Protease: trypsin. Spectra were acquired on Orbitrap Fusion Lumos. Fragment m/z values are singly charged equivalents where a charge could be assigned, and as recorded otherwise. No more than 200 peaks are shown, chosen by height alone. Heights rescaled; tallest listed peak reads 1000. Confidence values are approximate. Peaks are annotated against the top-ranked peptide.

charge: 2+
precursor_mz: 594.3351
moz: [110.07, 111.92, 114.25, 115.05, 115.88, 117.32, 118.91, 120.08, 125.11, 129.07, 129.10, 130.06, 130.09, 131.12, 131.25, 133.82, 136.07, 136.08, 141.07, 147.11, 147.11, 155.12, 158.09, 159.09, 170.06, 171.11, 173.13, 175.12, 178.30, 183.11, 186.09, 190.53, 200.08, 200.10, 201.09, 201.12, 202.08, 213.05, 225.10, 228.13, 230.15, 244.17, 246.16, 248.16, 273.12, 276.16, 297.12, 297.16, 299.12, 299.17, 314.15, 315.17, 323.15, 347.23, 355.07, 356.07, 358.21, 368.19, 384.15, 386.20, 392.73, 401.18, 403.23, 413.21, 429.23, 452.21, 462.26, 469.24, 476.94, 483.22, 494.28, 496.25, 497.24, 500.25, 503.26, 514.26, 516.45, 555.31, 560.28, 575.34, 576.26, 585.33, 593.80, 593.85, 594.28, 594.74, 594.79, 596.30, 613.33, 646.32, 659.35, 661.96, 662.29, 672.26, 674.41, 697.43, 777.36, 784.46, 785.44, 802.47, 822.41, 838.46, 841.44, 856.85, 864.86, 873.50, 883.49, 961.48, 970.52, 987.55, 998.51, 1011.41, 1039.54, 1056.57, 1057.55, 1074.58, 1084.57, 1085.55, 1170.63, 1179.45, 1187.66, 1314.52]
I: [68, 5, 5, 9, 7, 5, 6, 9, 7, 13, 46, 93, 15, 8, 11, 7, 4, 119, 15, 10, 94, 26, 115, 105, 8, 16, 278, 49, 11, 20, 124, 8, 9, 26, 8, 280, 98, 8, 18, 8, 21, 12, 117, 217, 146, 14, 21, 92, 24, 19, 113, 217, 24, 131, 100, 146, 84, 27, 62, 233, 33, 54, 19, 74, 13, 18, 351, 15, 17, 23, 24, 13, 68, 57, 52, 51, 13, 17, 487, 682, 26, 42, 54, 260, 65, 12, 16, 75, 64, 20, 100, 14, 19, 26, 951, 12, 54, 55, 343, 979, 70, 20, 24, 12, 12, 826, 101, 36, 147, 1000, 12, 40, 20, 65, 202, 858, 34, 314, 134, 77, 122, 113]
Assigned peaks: 147.11 is y1 +K, 248.16 is y2 +T, 347.23 is y3 +V, 462.26 is y4 +D, 575.34 is y5 +I, 674.41 is y6 +V, 802.47 is y7 +Q, 873.50 is y8 +A, 987.55 is y9 +N, 494.28 is y9++, 1074.58 is y10 +S, 201.12 is b2 +LS, 315.17 is b3 +N, 386.20 is b4 +A, 514.26 is b5 +Q, 613.33 is b6 +V, 841.44 is b8 +ID, 129.10 is y1-H2O, 130.09 is y1-NH3, 230.15 is y2-H2O, 784.46 is y7-H2O, 785.44 is y7-NH3, 392.73 is y7-H2O++, 970.52 is y9-NH3, 1056.57 is y10-H2O, 1057.55 is y10-NH3, 183.11 is b2-H2O, 297.16 is b3-H2O, 368.19 is b4-H2O, 496.25 is b5-H2O, 497.24 is b5-NH3, 596.30 is b6-NH3, 173.13 is a2, 358.21 is a4, 585.33 is prec-H2O++, 1187.66 is prec, 158.09 is internal-NA-CO, 186.09 is internal-NA, 200.10 is internal-AQ, 202.08 is internal-SN, 228.13 is internal-QV, 273.12 is internal-SNA, 299.17 is internal-AQV, 314.15 is internal-NAQ, 401.18 is internal-SNAQ, 413.21 is internal-NAQV, 429.23 is internal-IDVT
Candidate: LSNAQVIDVTK
Match confidence: 99%
Formula: C51H90N14O18
Calculated monoisotopic mass: 1186.6558 Da
Matched intensity: 73%
Cleavages seen: 10 of 10